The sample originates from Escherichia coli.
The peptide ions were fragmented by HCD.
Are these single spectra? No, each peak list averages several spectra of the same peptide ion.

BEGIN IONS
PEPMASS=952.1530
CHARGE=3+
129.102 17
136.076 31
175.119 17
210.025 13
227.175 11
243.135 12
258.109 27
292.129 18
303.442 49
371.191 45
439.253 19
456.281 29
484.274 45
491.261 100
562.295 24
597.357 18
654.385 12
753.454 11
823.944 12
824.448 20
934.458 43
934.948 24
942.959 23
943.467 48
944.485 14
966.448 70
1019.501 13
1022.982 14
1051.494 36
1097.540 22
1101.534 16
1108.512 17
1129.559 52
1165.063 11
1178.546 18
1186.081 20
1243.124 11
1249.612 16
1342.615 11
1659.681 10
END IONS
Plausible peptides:
#1 AGELLLGVGIPVEQHYGPM[Oxidation]SEVAPGW[Trp->Kynurenin]K (0.90)
Molecular formula: C129H200N32O39S
Monoisotopic mass: 2853.4371 Da
Bond coverage: 12 of 26
Residues the ladder does not order: A1-E3, P11-Y16, G17-E21, P24-K27
Identified fragments: y(4) = 491.261 | y(5) = 562.295 | y(11) = 1178.546 | y(17)++ = 966.448 | y(18)++ = 1022.982 | y(19)++ = 1051.494 | y(21)++ = 1129.559 | y(22)++ = 1186.081 | b(3) = 258.109 | b(4) = 371.191 | b(5) = 484.274 | b(6) = 597.357 | b(7) = 654.385 | b(8) = 753.454 | b(21)++ = 1097.540 | y(1)-H2O = 129.102 | y(17)-CH4SO++ = 934.458 | y(19)-CH4SO++ = 1019.501 | a(5) = 456.281 | int. LL = 227.175 | int. EL = 243.135 | int. IPVE = 439.253 | immonium Y = 136.076 | y(17)-CH4SO++ 13C = 934.948